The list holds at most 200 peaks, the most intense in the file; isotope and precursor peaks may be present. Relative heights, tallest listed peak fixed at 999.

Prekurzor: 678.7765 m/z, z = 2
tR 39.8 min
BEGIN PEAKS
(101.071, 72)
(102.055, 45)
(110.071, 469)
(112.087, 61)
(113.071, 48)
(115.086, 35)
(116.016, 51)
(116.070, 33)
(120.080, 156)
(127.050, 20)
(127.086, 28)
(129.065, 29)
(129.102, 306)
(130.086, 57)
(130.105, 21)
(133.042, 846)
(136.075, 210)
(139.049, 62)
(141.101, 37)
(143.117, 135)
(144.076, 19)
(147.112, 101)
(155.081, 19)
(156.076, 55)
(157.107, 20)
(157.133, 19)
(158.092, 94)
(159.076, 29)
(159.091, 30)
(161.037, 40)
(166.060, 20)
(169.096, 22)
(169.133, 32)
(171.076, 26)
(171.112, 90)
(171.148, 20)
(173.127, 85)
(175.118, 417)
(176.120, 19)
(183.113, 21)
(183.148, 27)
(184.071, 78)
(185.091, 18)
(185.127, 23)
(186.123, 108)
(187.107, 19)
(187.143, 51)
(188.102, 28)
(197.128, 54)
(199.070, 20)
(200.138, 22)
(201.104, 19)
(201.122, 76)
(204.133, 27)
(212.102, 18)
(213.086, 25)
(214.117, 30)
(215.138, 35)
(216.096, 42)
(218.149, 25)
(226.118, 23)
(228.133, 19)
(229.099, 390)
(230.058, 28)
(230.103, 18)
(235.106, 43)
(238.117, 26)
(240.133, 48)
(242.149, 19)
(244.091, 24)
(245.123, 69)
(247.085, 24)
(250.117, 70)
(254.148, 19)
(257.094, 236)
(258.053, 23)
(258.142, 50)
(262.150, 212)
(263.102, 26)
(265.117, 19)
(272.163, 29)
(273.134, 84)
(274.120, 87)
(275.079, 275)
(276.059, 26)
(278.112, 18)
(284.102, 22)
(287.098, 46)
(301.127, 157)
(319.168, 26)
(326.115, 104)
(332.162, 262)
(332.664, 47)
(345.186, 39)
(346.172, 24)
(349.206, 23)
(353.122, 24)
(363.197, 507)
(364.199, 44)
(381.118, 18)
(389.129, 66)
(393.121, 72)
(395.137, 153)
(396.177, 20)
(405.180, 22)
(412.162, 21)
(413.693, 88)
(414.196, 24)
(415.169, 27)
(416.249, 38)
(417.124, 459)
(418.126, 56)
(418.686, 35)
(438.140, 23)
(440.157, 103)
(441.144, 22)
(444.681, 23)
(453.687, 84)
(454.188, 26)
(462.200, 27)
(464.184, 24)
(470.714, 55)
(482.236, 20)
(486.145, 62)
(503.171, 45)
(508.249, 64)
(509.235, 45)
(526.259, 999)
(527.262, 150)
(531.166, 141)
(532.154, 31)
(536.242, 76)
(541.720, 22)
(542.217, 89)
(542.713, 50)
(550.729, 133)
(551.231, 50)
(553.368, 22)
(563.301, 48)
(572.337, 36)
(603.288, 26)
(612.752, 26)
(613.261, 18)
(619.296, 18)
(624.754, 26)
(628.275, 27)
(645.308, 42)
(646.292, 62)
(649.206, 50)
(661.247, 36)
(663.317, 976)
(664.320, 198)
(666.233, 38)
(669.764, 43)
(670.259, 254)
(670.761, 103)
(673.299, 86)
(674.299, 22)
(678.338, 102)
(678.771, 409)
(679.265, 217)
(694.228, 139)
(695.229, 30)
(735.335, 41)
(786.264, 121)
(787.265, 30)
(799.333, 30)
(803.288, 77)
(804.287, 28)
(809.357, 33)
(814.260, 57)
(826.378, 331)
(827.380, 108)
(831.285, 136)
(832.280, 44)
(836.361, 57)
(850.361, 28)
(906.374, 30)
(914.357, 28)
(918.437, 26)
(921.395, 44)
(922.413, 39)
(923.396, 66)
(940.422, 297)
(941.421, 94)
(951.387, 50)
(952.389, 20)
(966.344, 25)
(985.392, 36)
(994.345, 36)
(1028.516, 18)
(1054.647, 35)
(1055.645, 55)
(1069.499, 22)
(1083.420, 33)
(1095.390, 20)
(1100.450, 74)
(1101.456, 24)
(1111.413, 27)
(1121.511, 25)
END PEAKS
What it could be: no reliable match
Observed mass: 1355.538 Da

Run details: Species sampled: Phaeodactylum tricornutum. Sample details: material: cells. Proteolysis was carried out with trypsin. MS used: Q Exactive Plus.